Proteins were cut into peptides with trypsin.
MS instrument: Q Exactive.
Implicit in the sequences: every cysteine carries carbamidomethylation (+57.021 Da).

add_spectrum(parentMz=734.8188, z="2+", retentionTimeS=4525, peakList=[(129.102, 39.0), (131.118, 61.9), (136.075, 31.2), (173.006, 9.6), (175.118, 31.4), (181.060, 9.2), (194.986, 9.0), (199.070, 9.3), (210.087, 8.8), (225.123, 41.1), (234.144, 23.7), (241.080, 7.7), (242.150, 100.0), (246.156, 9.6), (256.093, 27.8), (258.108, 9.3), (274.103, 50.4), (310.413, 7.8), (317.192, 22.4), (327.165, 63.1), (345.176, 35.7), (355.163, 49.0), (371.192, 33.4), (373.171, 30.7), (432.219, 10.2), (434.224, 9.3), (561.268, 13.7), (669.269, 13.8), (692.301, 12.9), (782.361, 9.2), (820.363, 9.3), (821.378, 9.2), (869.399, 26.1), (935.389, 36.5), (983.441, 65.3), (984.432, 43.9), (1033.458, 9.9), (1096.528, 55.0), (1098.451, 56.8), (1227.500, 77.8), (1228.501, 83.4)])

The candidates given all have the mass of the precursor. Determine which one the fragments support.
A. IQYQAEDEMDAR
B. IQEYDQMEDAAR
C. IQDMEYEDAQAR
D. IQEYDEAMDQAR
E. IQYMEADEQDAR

Choice B (IQEYDQMEDAAR).

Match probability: 0.99
Fragment ions:
175.12: y1
246.16: y2
317.19: y3
432.22: y4
561.27: y5
692.30: y6
820.36: y7
935.39: y8
1098.45: y9
1227.50: y10
242.15: b2
371.19: b3
669.27: y11-H2O++
225.12: b2-NH3
258.11: DAA internal
136.08: immonium Y
1228.50: y10 iso1
Looks chimeric with: ESGVINSSNFAESK (2+, m/z 734.85): y2 234.14, b3 274.10, b4 373.17, y4 434.22, y8 869.40, y9 983.44, y10 1096.53